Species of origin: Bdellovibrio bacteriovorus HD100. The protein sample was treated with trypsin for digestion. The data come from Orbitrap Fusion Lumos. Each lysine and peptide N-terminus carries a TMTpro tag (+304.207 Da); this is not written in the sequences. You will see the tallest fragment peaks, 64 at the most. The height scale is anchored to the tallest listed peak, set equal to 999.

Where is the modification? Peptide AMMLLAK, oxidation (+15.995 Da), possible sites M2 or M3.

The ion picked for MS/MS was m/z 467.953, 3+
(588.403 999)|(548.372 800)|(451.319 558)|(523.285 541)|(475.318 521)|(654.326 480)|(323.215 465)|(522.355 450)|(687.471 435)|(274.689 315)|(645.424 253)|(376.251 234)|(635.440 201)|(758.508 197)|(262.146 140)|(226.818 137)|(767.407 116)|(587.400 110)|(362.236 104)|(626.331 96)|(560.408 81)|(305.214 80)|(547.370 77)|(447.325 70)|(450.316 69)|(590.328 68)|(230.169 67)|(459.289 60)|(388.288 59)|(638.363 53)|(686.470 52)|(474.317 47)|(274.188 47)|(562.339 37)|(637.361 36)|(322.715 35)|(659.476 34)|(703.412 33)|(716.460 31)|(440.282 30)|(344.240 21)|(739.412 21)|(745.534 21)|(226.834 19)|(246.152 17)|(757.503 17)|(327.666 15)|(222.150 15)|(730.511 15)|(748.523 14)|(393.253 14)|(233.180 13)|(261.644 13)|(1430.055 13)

The modification is placed on M2, which gives AM(+15.99)MLLAK. M2 fits y5(2+) at 440.282 and b2 at 523.285; the alternative, M3, fails to.

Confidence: 99%
Fragment ions:
451.32	y1
522.36	y2
635.44	y3
748.52	y4
440.28	y5(2+)
376.25	b1
523.29	b2
654.33	b3
767.41	b4
730.51	y4-18
459.29	b2-64
590.33	b3-64
703.41	b4-64
626.33	a3
739.41	a4
305.21	tag ion
Another precursor seems to contribute: GLIVAPPK (3+), giving b2 475.32, y2 548.37, b3 588.40, y3 645.42, b4 687.47, y4 716.46, b5 758.51